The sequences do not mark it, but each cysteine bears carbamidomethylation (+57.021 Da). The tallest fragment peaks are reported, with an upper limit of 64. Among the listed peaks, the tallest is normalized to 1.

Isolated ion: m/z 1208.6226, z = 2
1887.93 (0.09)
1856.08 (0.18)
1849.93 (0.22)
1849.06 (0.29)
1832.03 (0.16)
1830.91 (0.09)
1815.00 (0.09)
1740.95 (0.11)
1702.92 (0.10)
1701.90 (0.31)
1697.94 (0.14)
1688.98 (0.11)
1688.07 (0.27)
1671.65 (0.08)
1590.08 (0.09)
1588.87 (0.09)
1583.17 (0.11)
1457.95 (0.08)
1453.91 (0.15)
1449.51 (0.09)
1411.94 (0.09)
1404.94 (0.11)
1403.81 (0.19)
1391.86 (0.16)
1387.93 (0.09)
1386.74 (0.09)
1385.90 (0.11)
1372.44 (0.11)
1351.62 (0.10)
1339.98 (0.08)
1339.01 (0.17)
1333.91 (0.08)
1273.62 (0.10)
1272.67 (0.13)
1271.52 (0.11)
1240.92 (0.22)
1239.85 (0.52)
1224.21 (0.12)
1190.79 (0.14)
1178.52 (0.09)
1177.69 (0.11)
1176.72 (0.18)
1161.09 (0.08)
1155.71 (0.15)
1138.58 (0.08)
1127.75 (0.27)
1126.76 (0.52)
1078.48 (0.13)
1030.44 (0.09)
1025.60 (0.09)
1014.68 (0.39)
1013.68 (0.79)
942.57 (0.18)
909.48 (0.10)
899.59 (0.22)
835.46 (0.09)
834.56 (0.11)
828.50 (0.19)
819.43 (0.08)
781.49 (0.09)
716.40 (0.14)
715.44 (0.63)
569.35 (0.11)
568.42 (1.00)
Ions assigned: 568.42 y(6) | 715.44 y(7) +F | 828.50 y(8) +L | 899.59 y(9) +A | 1013.68 y(10) +N | 1126.76 y(11) +I | 1239.85 y(12) +L | 1339.01 y(13) +V | 1453.91 y(14) +D | 1697.94 y(16) +DE | 1856.08 y(18) +GT | 834.56 b(8) | 1078.48 b(10) +ED | 1403.81 b(13) +VLI | 1588.87 b(15) +NA | 1701.90 b(16) +L | 1849.06 b(17) +F | 1272.67 b(12)-18 | 1830.91 b(17)-18 | 1832.03 b(17)-17 | 569.35 y(6) iso1 | 716.40 y(7) iso1 | 1014.68 y(10) iso1 | 1127.75 y(11) iso1 | 1240.92 y(12) iso1 | 1339.98 y(13) iso1 | 1404.94 b(13) iso1 | 1702.92 b(16) iso1 | 1849.93 b(17) iso1
Suggested sequence: LEGFNGTDEDVLINALFPGVAPK
Estimated confidence: near certain, 99%
Next best: none close
Mass error: -0.6 ppm; Matched intensity: 67%; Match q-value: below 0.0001; Organism: Cutibacterium granulosum; Precursor neutral mass: 2415.231 Da

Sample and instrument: This sample is of Cutibacterium granulosum DSM 20700 origin. The digest was prepared with trypsin. Note that the data were acquired on Orbitrap Fusion Lumos with CID fragmentation. Fragment m/z values are accurate only to about 0.5.